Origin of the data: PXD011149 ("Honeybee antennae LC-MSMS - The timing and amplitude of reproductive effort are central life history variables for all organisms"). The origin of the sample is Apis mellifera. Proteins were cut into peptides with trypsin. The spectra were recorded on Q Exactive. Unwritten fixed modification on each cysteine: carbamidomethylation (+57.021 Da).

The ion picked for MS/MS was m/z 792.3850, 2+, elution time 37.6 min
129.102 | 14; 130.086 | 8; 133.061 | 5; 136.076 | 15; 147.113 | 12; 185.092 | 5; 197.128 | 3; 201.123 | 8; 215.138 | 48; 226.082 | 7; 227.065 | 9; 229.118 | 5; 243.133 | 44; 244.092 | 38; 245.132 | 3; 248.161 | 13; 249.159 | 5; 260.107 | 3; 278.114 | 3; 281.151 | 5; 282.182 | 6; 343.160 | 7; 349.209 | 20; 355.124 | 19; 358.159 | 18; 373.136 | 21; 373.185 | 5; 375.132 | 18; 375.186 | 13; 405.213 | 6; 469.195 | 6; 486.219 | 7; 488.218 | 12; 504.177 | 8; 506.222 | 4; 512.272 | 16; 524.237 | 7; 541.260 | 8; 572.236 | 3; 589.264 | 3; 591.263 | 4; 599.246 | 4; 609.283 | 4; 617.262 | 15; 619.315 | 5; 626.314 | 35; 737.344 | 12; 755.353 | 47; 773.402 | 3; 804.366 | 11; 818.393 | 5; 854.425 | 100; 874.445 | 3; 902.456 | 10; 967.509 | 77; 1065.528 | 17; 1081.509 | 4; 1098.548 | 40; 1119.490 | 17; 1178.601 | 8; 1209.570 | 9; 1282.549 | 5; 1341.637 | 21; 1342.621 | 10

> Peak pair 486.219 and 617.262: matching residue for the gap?
The gap amounts to 131.043; the matching residue is methionine (M) at residue mass 131.040.

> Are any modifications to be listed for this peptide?
No modification to report.

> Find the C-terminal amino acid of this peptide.
Lysine (K)

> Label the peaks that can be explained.
129.10 y1-H2O+, 130.09 y1-NH3+, 136.08 Imm-Y, 147.11 y1+, 201.12 internal VE-CO, 215.14 a2+, 229.12 internal VE, 243.13 b2+, 244.09 internal DQ, 245.13 internal MI, 248.16 y2+, 260.11 internal QM, 278.11 internal NY, 343.16 internal VEN, 349.21 y3+, 355.12 internal EDQ-H2O, 358.16 b3+, 373.14 internal EDQ, 375.13 internal DQM, 469.20 b4-NH3+, 486.22 b4+, 488.22 internal DQMI, 504.18 internal EDQM, 506.22 internal VENY, 512.27 y4+, 541.26 y9-NH3++, 589.26 a5+, 599.25 b5-H2O+, 609.28 y5-NH3+, 617.26 b5+, 626.31 y5+, 737.34 y6-H2O+, 755.35 y6+, 854.43 y7+, 967.51 y8+, 1098.55 y9+, 1209.57 y10-NH3+, 1341.64 y11+

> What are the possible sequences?
1. IEDQMIVENYTTK (confidence 99%)

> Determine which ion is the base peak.
That's y7+ at m/z 854.425, in other words the last 7 residues (VENYTTK), charge 1+.